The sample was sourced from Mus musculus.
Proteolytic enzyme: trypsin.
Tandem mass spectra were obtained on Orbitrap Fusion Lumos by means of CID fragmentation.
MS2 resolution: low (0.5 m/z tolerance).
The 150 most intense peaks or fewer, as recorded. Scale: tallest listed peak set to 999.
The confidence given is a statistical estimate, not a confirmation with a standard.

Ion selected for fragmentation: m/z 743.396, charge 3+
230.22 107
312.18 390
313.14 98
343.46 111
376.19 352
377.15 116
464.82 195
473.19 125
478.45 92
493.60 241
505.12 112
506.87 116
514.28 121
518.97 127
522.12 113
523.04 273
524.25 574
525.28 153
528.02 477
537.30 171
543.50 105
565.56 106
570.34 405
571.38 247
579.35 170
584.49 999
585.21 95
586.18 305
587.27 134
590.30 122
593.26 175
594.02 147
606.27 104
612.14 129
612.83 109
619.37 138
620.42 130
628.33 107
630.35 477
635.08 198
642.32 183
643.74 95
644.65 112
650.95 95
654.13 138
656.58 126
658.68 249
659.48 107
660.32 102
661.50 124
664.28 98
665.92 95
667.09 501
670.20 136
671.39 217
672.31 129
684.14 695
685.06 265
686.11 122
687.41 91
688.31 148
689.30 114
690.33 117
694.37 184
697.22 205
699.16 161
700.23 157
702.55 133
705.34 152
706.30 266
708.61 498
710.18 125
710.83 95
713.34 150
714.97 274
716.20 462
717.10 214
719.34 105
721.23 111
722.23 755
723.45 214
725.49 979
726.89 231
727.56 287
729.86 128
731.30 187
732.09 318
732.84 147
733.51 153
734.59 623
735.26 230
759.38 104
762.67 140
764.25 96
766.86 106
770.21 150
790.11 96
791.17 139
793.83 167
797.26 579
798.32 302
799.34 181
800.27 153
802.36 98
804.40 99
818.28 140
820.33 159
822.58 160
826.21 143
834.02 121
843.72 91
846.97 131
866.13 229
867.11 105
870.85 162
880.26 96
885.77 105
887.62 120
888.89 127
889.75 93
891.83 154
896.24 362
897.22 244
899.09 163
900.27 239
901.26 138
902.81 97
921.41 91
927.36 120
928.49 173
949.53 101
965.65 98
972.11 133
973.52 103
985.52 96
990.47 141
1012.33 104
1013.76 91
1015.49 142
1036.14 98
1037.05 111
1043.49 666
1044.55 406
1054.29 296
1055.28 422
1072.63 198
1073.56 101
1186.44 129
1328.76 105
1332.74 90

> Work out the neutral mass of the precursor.
From (m/z − 1.00728) × 3 we get 2227.166 Da.

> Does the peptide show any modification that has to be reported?
Yep: a TMT 6/10/11-plex tag on the N-terminus and carbamidomethylation on C13.

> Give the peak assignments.
312.18 y2+ | 524.25 y4+ | 684.14 y5+ | 797.26 y6+ | 896.24 y7+ | 1043.49 y8+ | 650.95 y11++ | 570.34 b3+ | 671.39 b4+ | 928.49 b6+ | 985.52 b7+ | 1072.63 b8+ | 593.26 b9++ | 1332.74 b10+ | 667.09 b10++ | 716.20 b11++ | 528.02 b8-H2O++ | 584.49 b9-H2O++ | 525.28 y4+ isotope | 685.06 y5+ isotope | 798.32 y6+ isotope | 897.22 y7+ isotope | 1044.55 y8+ isotope | 1073.56 b8+ isotope

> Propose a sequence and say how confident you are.
(+229.16)-NLLTQEGSIFVLC(+57.02)PDHR
Confidence: 0.99

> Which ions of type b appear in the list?
b3, b4, b6, b7, b8, b9, b10 and b11.

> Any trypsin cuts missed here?
None.

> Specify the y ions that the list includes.
y2, y4, y5, y6, y7, y8 and y11.

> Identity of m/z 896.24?
m/z 896.24 = y7+; the last 7 residues (VLCPDHR), charge 1+.